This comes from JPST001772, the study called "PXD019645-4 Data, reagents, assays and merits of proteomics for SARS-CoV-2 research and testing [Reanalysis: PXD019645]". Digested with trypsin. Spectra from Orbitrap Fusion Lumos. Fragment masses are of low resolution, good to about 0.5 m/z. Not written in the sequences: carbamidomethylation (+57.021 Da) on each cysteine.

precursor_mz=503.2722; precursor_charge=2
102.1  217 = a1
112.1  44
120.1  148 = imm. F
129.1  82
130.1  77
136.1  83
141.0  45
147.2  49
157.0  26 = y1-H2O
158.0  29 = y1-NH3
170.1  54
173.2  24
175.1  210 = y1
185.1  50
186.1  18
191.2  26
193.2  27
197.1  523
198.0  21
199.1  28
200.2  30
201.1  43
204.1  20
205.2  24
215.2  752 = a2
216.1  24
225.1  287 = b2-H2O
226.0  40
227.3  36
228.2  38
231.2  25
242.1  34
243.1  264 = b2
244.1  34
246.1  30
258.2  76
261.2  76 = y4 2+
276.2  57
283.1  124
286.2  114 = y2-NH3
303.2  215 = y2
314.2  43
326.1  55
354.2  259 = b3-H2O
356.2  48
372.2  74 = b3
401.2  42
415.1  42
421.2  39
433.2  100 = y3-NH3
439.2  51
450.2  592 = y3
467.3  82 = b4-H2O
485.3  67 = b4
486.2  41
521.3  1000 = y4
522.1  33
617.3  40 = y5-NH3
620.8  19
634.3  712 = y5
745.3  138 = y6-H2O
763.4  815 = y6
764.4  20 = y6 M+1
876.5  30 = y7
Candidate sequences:
1. ELELAFQR	0.99
Formula: C45H72N12O14; Backbone bonds with an ion: 7 of 7; Observed mass: 1004.530 Da; Residues whose order the peaks leave open: none